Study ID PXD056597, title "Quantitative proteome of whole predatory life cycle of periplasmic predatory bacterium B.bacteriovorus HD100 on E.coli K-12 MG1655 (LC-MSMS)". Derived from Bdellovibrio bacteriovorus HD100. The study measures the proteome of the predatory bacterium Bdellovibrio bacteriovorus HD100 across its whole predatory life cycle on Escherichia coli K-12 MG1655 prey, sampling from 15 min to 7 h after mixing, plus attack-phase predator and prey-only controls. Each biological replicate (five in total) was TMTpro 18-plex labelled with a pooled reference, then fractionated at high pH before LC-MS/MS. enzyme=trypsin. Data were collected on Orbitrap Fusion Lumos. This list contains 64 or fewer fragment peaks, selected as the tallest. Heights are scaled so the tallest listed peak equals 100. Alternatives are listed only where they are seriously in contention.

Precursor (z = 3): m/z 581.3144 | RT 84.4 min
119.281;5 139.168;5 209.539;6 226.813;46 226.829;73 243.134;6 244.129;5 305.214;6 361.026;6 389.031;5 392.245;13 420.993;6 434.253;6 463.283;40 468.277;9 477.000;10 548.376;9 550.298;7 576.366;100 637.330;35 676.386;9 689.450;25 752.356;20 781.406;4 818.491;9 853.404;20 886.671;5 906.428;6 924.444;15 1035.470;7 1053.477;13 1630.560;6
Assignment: [TMTpro]-SALIEATDSFRDL (confident)
Mods: a TMTpro tag on the N-terminus; Theoretical neutral mass: 1740.9219 Da; Precursor error: -0.3 ppm; Explained intensity: 62%; Bonds covered: 9 of 12; Species: Bdellovibrio bacteriovorus; Observed mass: 1740.921 Da; Order not shown by the fragments: F10-L13
Assignments:
119.281;5[?] 139.168;5[?] 209.539;6[?] 226.813;46[?] 226.829;73[?] 243.134;6[int. IE] 244.129;5[?] 305.214;6[whole tag] 361.026;6[?] 389.031;5[?] 392.245;13[b1] 420.993;6[?] 434.253;6[?] 463.283;40[b2] 468.277;9[?] 477.000;10[?] 548.376;9[a3] 550.298;7[y4] 576.366;100[b3] 637.330;35[y5] 676.386;9[?] 689.450;25[b4] 752.356;20[y6] 781.406;4[?] 818.491;9[b5] 853.404;20[y7] 886.671;5[?] 906.428;6[y8-H2O] 924.444;15[y8] 1035.470;7[y9-H2O] 1053.477;13[y9] 1630.560;6[?]